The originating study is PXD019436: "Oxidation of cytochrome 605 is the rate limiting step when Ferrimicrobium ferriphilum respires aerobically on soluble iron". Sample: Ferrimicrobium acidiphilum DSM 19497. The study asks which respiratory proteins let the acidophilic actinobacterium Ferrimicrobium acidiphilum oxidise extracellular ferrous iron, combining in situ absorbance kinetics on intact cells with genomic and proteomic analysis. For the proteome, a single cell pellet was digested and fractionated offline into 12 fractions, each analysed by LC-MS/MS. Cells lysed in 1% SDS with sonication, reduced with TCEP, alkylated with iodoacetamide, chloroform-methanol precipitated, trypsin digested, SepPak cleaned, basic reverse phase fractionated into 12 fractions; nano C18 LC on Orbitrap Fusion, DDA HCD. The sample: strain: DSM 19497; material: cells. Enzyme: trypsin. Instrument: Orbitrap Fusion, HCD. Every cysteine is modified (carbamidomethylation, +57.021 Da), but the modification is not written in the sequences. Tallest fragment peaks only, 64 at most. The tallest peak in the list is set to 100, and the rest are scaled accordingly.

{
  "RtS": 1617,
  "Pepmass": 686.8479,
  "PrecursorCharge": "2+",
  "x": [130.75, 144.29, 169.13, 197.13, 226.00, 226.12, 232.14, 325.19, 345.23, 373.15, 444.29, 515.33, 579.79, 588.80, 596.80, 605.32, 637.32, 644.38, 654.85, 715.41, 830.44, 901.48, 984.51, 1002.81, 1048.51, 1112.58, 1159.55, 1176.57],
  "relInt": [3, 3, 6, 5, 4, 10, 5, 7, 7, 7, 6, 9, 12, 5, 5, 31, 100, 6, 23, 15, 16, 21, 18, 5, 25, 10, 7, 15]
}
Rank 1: VPQM[Oxidation]ADAEAVLGR [99%]
Modified residues: oxidation on M4
Theoretical neutral mass: 1371.6816 Da
Mass error: -0.3 ppm
Species: Ferrimicrobium acidiphilum
Observed mass: 1371.681 Da
Residues whose order the peaks leave open: G12-R13
Fragment assignments: a2 (169.13) | b2 (197.13) | internal PQ (226.12) | y2 (232.14) | b3 (325.19) | y3 (345.23) | internal PQM[Oxidation] (373.15) | y4 (444.29) | y5 (515.33) | y11-H2O++ (579.79) | y12-CH4SO++ (605.32) | y12++ (637.32) | y6 (644.38) | parent-CH4SO++ (654.85) | y7 (715.41) | y8 (830.44) | y9 (901.48) | y10 (1048.51) | y11-CH4SO (1112.58) | y11-NH3 (1159.55) | y11 (1176.57)